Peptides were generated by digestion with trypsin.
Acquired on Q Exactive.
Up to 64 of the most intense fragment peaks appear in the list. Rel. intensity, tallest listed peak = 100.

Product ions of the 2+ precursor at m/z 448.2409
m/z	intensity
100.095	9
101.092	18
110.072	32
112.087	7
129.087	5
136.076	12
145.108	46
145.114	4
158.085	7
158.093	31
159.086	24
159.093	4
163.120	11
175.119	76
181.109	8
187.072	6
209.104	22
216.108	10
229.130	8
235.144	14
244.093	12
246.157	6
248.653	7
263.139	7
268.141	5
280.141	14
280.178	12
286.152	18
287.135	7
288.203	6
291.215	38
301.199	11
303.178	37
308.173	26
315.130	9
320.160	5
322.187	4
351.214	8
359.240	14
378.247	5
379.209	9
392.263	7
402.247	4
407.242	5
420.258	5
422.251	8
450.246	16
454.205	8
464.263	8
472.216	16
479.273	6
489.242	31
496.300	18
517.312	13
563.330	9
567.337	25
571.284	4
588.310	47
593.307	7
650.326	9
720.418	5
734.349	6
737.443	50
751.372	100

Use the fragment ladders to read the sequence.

The precursor sits at m/z 448.2409 with charge 2+, so the neutral mass is 894.467 Da.

In the y series, reading runs from the C-terminus and begins at water plus a proton (19.018):
y1 175.119: +156.101 = R
y2 246.157: +71.038 = A
y3 303.178: +57.021 = G
y? 489.242: +186.064 = perhaps W, or A + D, or E + G (order unknown)
y? 588.310: +99.068 = V
Between the last y ion and the whole peptide (MH+): 307.16 = Y with the terminal +144.10

Here is the b series, read from the N-terminus and starting from a proton (1.007):
b1 308.173: +307.166 = Y with the terminal +144.10
b2 407.242: +99.069 = V
b3 464.263: +57.021 = G
b4 593.307: +129.044 = E
b5 650.326: +57.019 = G
Last b -> MH+ - H2O (whole peptide): 227.14 = perhaps A + R, or L/I + N, or Q + V (order unknown)

The match is (itraq4)-YVGEGAR (calculated mass 894.468 Da).

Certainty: 0.99
Assignments:
y1 175.12
y2 246.16
y3 303.18
y5 489.24
y6 588.31
b1 308.17
b2 407.24
b3 464.26
b4 593.31
b5 650.33
y1-NH3 158.09
y2-NH3 229.13
y3-NH3 286.15
y5-NH3 472.22
y6-NH3 571.28
a1 280.18
internal GEG 244.09
internal GEGA 315.13
imm(R-NH3) 112.09
imm(Y) 136.08
tag ion 145.11